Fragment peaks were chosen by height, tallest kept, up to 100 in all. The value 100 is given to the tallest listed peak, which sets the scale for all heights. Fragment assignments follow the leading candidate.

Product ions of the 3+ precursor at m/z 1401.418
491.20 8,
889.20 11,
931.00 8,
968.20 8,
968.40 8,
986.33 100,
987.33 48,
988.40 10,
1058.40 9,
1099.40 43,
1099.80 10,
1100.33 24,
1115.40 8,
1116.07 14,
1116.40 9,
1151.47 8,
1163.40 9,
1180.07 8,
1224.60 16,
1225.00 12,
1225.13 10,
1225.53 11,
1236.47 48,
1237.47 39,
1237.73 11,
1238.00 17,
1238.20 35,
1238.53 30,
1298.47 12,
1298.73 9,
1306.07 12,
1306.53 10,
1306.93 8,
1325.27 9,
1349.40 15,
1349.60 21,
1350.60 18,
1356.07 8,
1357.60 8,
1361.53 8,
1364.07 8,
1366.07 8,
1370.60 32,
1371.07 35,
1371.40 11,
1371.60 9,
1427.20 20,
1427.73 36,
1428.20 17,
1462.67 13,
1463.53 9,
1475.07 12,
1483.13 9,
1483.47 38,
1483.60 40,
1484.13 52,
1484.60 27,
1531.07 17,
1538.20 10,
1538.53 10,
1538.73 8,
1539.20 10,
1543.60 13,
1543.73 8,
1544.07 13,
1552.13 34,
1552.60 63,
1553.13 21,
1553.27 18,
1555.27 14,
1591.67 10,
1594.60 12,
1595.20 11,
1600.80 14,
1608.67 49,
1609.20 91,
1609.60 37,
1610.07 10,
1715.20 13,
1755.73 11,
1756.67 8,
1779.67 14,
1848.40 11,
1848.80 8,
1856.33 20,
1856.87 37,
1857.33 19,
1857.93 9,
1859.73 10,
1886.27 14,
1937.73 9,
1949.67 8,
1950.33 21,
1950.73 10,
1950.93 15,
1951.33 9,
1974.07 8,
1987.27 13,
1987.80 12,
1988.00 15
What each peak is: 889.20 y7, 986.33 y8 +P, 1099.40 y9 +L, 1236.47 y10 +H, 1349.60 y11 +L, 1462.67 y12 +I, 1591.67 y13 +E, 1856.87 y25++, 1238.20 y25+++, 491.20 b2 +(+304.21)-AD, 1298.47 b6, 1988.00 b9 +K(+304.21)EQ, 1058.40 b10++ +Q, 1115.40 b11++ +N, 1151.47 b12++ +A, 1224.60 b13++ +F, 1306.07 b14++ +Y, 1371.07 b15++ +E, 1427.73 b16++ +I, 1484.13 b17++ +L, 1552.60 b18++ +H, 1609.20 b19++ +L, 1886.27 b24++, 1950.33 b25++ +E, 968.40 y8-H2O, 1361.53 b15-H2O++, 987.33 y8 iso1, 1237.47 y10 iso1, 1350.60 y11 iso1, 1463.53 y12 iso1
Ranked matches: {"(+304.21)-ADNK(+304.21)FNK(+304.21)EQQNAFYEILHLPNLTEEQR": "99%"}
Formula: C169[13C]21H296N44[15N]6O56
Share of listed intensity explained: 46%
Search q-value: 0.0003
Order taken from the database: A1-D2, N3-N6, K7-Q9, N21-E24, Q26-R27

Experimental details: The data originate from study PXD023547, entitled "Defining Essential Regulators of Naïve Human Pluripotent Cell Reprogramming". Taxon: Homo sapiens. Conditions of this sample: material: pluripotent stem cell chromatin; extract: anti-PCGF3+5 chromatin immunoprecipitation (RIME). The peptides come from proteins digested with trypsin. Instrument used: Orbitrap Fusion Lumos. Fragmentation used: CID. Low-resolution MS/MS; allow 0.5 m/z on fragment masses.